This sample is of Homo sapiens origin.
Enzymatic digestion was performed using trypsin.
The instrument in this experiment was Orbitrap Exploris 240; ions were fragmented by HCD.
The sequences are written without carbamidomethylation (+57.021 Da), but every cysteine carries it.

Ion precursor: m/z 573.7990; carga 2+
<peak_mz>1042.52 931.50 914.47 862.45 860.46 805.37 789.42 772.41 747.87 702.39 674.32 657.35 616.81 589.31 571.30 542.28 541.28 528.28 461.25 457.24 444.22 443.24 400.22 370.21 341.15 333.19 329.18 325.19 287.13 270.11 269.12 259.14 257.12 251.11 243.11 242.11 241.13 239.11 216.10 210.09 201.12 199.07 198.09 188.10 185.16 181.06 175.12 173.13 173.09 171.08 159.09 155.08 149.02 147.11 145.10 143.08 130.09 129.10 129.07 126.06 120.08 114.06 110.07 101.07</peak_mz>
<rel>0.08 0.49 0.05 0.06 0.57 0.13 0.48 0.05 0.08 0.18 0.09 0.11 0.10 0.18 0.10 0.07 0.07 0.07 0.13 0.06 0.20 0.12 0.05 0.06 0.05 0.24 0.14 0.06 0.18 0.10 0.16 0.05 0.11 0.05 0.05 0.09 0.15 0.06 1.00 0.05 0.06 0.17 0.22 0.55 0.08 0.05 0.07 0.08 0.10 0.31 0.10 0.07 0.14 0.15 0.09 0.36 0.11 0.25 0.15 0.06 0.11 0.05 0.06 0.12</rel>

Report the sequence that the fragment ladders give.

Neutral precursor mass: 1145.583 Da, from m/z 573.7990 at charge 2+.

From the C-terminus, the y series, with water plus one proton (19.018) as its origin:
y1 147.11: +128.09 = K
y2 333.19: +186.08 = W
y3 461.25: +128.06 = Q
y4 589.31: +128.06 = Q
y5 702.39: +113.08 = L/I
y6 789.42: +87.03 = S
y7 860.46: +71.04 = A
y8 931.50: +71.04 = A
Delta mass, final y ion to intact peptide (MH+): 215.09 = perhaps N + T, or Q + S (order unknown)

Reading from the N-terminal end, the b series starts at a proton (1.007):
b2 216.10: +215.09 = perhaps N + T, or Q + S (order unknown)
b3 287.13: +71.03 = A

These steps get as far as <gap 215.09>AASLQQWK, leaving the gaps open. Read L as L or I.

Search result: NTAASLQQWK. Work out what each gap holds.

- NT: calculated 215.091, observed 215.09
Total: 1145.583 Da calculated, 1145.583 Da from the precursor.

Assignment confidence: 99%
Ion assignments: 216.10 b2, 860.46 y7, 188.10 a2, 931.50 y8, 789.42 y6, 143.08 int. AA, 129.10 y1-H2O, 333.19 y2, 198.09 b2-H2O, 444.22 y3-NH3, 287.13 b3, 702.39 y5, 589.31 y4, 199.07 b2-NH3, 269.12 b3-H2O, 147.11 y1, 329.18 int. SLQ, 461.25 y3, 101.07 imm(Q), 130.09 y1-NH3, 257.12 int. QQ, 571.30 y4-H2O, 173.09 int. TA, 270.11 b3-NH3, 159.09 imm(W), 145.10 int. TA-CO, 173.13 int. SL-CO, 155.08 int. TA-H2O, 370.21 int. LQQ, 457.24 int. SLQQ, 201.12 int. SL, 400.22 int. ASLQ, 259.14 a3, 914.47 y8-NH3, 341.15 b4-NH3